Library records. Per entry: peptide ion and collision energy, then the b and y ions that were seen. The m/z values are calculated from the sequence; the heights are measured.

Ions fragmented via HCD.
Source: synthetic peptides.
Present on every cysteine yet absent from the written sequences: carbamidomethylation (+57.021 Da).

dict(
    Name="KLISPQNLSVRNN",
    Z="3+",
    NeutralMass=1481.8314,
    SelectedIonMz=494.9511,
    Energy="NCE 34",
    peaks=[(133.061, 5.0, "y1"), (242.186, 4.0, "b2"), (247.104, 3.0, "y2"), (334.211, 2.0, "b6^2+"), (355.270, 19.0, "b3"), (391.232, 2.0, "b7^2+"), (403.205, 15.0, "y3"), (442.302, 28.0, "b4"), (447.774, 2.0, "b8^2+"), (502.273, 35.0, "y4"), (521.275, 2.0, "y9^2+"), (539.355, 6.0, "b5"), (589.305, 100.0, "y5"), (621.333, 1.0, "y11^2+"), (667.414, 19.0, "b6"), (702.389, 17.0, "y6"), (781.457, 24.0, "b7"), (816.432, 21.0, "y7"), (944.491, 1.0, "y8")]
)

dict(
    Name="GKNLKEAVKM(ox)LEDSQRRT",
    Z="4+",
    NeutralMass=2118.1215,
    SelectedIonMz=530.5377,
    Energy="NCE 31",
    peaks=[(120.066, 17.5, "y1"), (186.124, 37.5, "b2"), (300.167, 7.5, "b3"), (324.183, 62.5, "y5^2+"), (381.696, 12.5, "y6^2+"), (384.521, 2.5, "y9^3+"), (413.251, 7.5, "b4"), (427.219, 15.0, "y10^3+"), (446.218, 5.0, "y7^2+"), (460.242, 5.0, "y11^3+"), (483.921, 17.5, "y12^3+"), (502.760, 15.0, "y8^2+"), (526.935, 7.5, "y13^3+"), (541.346, 5.0, "b5"), (558.316, 5.0, "b10^2+"), (569.633, 20.0, "y14^3+"), (576.277, 37.5, "y9^2+"), (607.328, 20.0, "y15^3+"), (640.325, 35.0, "y10^2+"), (645.342, 100.0, "y16^3+"), (647.358, 2.5, "y5"), (670.388, 5.0, "b6"), (679.379, 5.0, "b12^2+"), (689.859, 5.0, "y11^2+"), (725.378, 7.5, "y12^2+"), (736.893, 17.5, "b13^2+"), (741.425, 2.5, "b7"), (789.899, 17.5, "y13^2+"), (840.494, 10.0, "b8"), (853.946, 7.5, "y14^2+")]
)

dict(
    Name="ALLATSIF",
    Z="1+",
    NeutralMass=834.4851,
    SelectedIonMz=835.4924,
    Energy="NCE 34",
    peaks=[(166.086, 2.0, "y1"), (185.128, 57.0, "b2"), (279.170, 16.0, "y2"), (298.213, 100.0, "b3"), (369.250, 45.0, "b4"), (467.250, 3.0, "y4"), (470.297, 12.0, "b5"), (557.329, 14.0, "b6"), (670.413, 2.0, "b7")]
)

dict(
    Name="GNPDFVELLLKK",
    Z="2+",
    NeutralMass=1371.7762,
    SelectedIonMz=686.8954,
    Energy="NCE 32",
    peaks=[(147.113, 10.0, "y1"), (172.072, 18.0, "b2"), (275.208, 14.0, "y2"), (384.151, 2.0, "b4"), (388.292, 10.0, "y3"), (495.323, 5.0, "y8^2+"), (501.376, 8.0, "y4"), (531.220, 2.0, "b5"), (552.837, 3.0, "y9^2+"), (601.363, 100.0, "y10^2+"), (614.460, 10.0, "y5"), (658.385, 1.0, "y11^2+"), (743.503, 21.0, "y6"), (842.571, 19.0, "y7"), (989.639, 21.0, "y8"), (1104.666, 14.0, "y9"), (1201.719, 15.0, "y10")]
)

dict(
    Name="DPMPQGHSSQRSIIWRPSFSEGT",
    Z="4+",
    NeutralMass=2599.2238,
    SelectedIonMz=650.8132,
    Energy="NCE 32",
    peaks=[(120.066, 94.4, "y1"), (177.087, 44.4, "y2"), (213.087, 100.0, "b2"), (306.130, 2.2, "y3"), (344.127, 25.6, "b3"), (393.162, 2.2, "y4"), (441.180, 2.2, "b4"), (613.311, 6.7, "y16^3+"), (626.260, 1.1, "b6"), (658.998, 2.2, "y17^3+"), (690.351, 2.2, "y12^2+"), (720.691, 12.2, "y19^3+"), (736.697, 2.2, "b19^3+"), (753.042, 97.8, "y20^3+"), (765.708, 5.6, "b20^3+"), (768.402, 4.4, "y13^2+"), (796.722, 16.7, "y21^3+"), (808.722, 8.9, "b21^3+"), (827.729, 6.7, "b22^3+"), (829.073, 2.2, "y22^3+"), (875.947, 5.6, "y15^2+"), (919.463, 20.0, "y16^2+"), (987.993, 5.6, "y17^2+"), (1016.503, 30.0, "y18^2+"), (1066.495, 2.2, "y9"), (1080.533, 8.9, "y19^2+"), (1129.059, 4.4, "y20^2+")]
)

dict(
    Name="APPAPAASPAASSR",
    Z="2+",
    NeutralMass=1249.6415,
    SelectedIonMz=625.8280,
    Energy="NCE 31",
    peaks=[(169.097, 43.0, "b2"), (266.150, 33.0, "b3"), (337.187, 32.0, "b4"), (457.738, 25.0, "y10^2+"), (493.257, 3.0, "y11^2+"), (541.783, 7.0, "y12^2+"), (576.314, 3.0, "b7"), (588.310, 8.0, "y6"), (590.309, 91.0, "y13^2+"), (675.342, 8.0, "y7"), (746.379, 7.0, "y8"), (817.416, 5.0, "y9"), (914.469, 100.0, "y10"), (985.506, 12.0, "y11"), (1082.559, 92.0, "y12")]
)

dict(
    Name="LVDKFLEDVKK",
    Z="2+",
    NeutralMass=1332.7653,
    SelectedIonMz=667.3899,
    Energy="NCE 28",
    peaks=[(147.113, 38.0, "y1"), (213.160, 31.0, "b2"), (275.208, 32.0, "y2"), (328.187, 19.0, "b3"), (374.276, 40.0, "y3"), (456.282, 12.0, "b4"), (489.303, 22.0, "y4"), (503.800, 28.0, "y8^2+"), (561.314, 89.0, "y9^2+"), (594.337, 5.0, "b10^2+"), (603.350, 48.0, "b5"), (610.848, 44.0, "y10^2+"), (618.346, 19.0, "y5"), (716.434, 14.0, "b6"), (731.430, 50.0, "y6"), (845.477, 16.0, "b7"), (878.498, 97.0, "y7"), (960.504, 46.0, "b8"), (1006.593, 26.0, "y8"), (1059.572, 43.0, "b9"), (1121.620, 100.0, "y9"), (1187.667, 18.0, "b10"), (1220.688, 6.0, "y10")]
)

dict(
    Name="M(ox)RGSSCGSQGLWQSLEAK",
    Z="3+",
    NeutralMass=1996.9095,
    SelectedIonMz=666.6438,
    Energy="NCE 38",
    peaks=[(147.113, 100.0, "y1"), (218.150, 91.0, "y2"), (338.187, 9.0, "y6^2+"), (347.193, 34.0, "y3"), (448.197, 40.0, "b4"), (460.277, 22.0, "y4"), (512.700, 39.0, "b10^2+"), (535.229, 57.0, "b5"), (547.309, 92.0, "y5"), (675.367, 57.0, "y6"), (695.260, 33.0, "b6"), (752.281, 46.0, "b7"), (839.313, 34.0, "b8"), (861.446, 86.0, "y7"), (974.531, 16.0, "y8"), (1024.393, 41.0, "b10"), (1031.552, 38.0, "y9"), (1137.478, 21.0, "b11")]
)

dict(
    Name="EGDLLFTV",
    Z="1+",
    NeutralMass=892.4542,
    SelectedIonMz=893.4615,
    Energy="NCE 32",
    peaks=[(187.071, 2.0, "b2"), (219.134, 25.0, "y2"), (302.098, 100.0, "b3"), (366.202, 7.0, "y3"), (415.182, 76.0, "b4"), (479.286, 2.0, "y4"), (528.266, 46.0, "b5"), (675.335, 16.0, "b6"), (776.383, 6.0, "b7")]
)

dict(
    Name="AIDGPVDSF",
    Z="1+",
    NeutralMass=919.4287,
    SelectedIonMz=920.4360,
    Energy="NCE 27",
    peaks=[(185.128, 10.0, "b2"), (357.177, 15.0, "b4"), (368.145, 7.0, "y3"), (553.298, 53.0, "b6"), (564.266, 100.0, "y5"), (621.288, 61.0, "y6"), (668.325, 52.0, "b7"), (736.315, 46.0, "y7"), (755.357, 24.0, "b8")]
)

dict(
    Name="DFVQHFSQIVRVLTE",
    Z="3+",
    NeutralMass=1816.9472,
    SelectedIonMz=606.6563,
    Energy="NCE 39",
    peaks=[(148.060, 96.1, "y1"), (249.108, 76.9, "y2"), (263.103, 96.1, "b2"), (362.171, 19.2, "b3"), (617.362, 34.6, "y5"), (627.289, 26.9, "b5"), (664.870, 23.1, "y11^2+"), (679.354, 53.9, "b11^2+"), (716.430, 100.0, "y6"), (728.888, 19.2, "b12^2+"), (774.357, 19.2, "b6"), (829.514, 57.7, "y7"), (861.389, 11.5, "b7"), (957.573, 19.2, "y8"), (989.448, 11.5, "b8"), (1044.605, 57.7, "y9"), (1191.673, 38.5, "y10"), (1328.732, 11.5, "y11")]
)

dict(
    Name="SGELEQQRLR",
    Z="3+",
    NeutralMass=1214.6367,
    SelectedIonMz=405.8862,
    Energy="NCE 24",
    peaks=[(145.061, 20.0, "b2"), (175.119, 2.0, "y1"), (274.103, 12.0, "b3"), (286.685, 3.0, "y4^2+"), (350.714, 14.0, "y5^2+"), (415.236, 42.0, "y6^2+"), (471.778, 93.0, "y7^2+"), (536.299, 84.0, "y8^2+"), (564.810, 100.0, "y9^2+")]
)

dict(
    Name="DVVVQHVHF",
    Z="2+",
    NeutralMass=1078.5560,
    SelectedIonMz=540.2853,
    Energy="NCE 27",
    peaks=[(166.086, 10.0, "y1"), (215.103, 86.0, "b2"), (303.145, 25.0, "y2"), (314.171, 63.0, "b3"), (334.169, 4.0, "y5^2+"), (383.703, 21.0, "y6^2+"), (402.214, 11.0, "y3"), (413.239, 11.0, "b4"), (433.238, 100.0, "y7^2+"), (457.746, 20.0, "b8^2+"), (482.772, 10.0, "y8^2+"), (539.273, 29.0, "y4"), (541.298, 2.0, "b5"), (667.331, 37.0, "y5"), (678.357, 5.0, "b6"), (766.399, 70.0, "y6"), (777.425, 8.0, "b7"), (865.468, 50.0, "y7"), (914.484, 4.0, "b8")]
)